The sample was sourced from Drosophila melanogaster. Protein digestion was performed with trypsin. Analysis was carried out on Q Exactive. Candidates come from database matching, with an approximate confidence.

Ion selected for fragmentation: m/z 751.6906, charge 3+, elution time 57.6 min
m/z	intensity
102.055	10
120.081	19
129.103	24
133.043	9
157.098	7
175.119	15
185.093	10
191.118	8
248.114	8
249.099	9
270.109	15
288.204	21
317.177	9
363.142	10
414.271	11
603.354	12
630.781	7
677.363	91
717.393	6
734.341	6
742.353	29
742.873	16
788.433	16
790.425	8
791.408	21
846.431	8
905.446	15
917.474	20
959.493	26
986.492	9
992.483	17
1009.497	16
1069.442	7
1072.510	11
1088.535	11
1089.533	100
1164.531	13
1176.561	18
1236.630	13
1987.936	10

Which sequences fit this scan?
{"KFVEVNAEC(cam)SPSNNPYEIR": "almost certain"}

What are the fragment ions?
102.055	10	Imm-E
120.081	19	Imm-F
129.103	24	unknown
133.043	9	Imm-C(cam)
157.098	7	int SP-CO
175.119	15	y1
185.093	10	int SP
191.118	8	unknown
248.114	8	unknown
249.099	9	unknown
270.109	15	unknown
288.204	21	y2
317.177	9	unknown
363.142	10	unknown
414.271	11	unknown
603.354	12	b5
630.781	7	unknown
677.363	91	y5
717.393	6	b6
734.341	6	unknown
742.353	29	unknown
742.873	16	unknown
788.433	16	b7
790.425	8	unknown
791.408	21	y6
846.431	8	unknown
905.446	15	y7
917.474	20	b8
959.493	26	unknown
986.492	9	unknown
992.483	17	y8
1009.497	16	unknown
1069.442	7	unknown
1072.510	11	y9-NH3
1088.535	11	unknown
1089.533	100	y9
1164.531	13	b10
1176.561	18	y10
1236.630	13	unknown
1987.936	10	unknown